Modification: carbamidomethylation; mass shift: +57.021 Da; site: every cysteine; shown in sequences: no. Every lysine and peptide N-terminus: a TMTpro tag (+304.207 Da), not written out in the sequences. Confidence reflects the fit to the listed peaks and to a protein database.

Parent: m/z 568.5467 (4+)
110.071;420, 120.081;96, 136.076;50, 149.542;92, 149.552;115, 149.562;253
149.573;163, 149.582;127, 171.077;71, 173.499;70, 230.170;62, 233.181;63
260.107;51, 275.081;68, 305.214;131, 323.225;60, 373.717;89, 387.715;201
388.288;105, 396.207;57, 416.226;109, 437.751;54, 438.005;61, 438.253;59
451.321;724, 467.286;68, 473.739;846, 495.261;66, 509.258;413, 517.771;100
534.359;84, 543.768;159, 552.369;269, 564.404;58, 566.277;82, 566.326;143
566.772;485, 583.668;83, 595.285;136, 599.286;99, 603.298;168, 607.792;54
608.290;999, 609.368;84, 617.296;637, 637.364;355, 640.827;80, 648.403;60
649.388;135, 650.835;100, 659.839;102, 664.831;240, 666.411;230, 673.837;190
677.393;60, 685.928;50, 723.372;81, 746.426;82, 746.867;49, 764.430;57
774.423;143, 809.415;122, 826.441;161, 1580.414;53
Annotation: 451.321 [y1 +K] | 552.369 [y2 +T] | 666.411 [y3 +N] | 826.441 [y4 +C] | 566.326 [b2 +FN] | 637.364 [b3 +A] | 774.423 [b4 +H] | 387.715 [b4++] | 416.226 [b5++ +G] | 473.739 [b6++ +D] | 509.258 [b7++ +A] | 566.772 [b8++ +N[+0.9840]] | 617.296 [b9++ +T] | 673.837 [b10++ +I] | 723.372 [b11++ +V] | 534.359 [y2-H2O] | 648.403 [y3-H2O] | 649.388 [y3-NH3] | 809.415 [y4-NH3] | 608.290 [b9-H2O++] | 664.831 [b10-H2O++] | 609.368 [a3] | 746.426 [a4] | 260.107 [VC internal] | 275.081 [CN internal] | 110.071 [imm. H] | 120.081 [imm. F] | 305.214 [cleaved tag]
Candidate sequences: {"FNAHGDAN[+0.9840]TIVCNTK": 0.98}
Molecular formula: C85[13C]14H157N23[15N]4O31S
Calculated monoisotopic mass: 2270.1611 Da
Cleavages seen: 13 of 14
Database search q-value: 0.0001
Measured neutral mass: 2270.158 Da
Order taken from the database: F1-N2

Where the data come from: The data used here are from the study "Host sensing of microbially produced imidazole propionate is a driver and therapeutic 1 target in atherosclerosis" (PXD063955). This sample is of Mus musculus origin. Proteins were digested with trypsin. The measurements used Orbitrap Fusion as the mass spectrometer and HCD for fragmentation.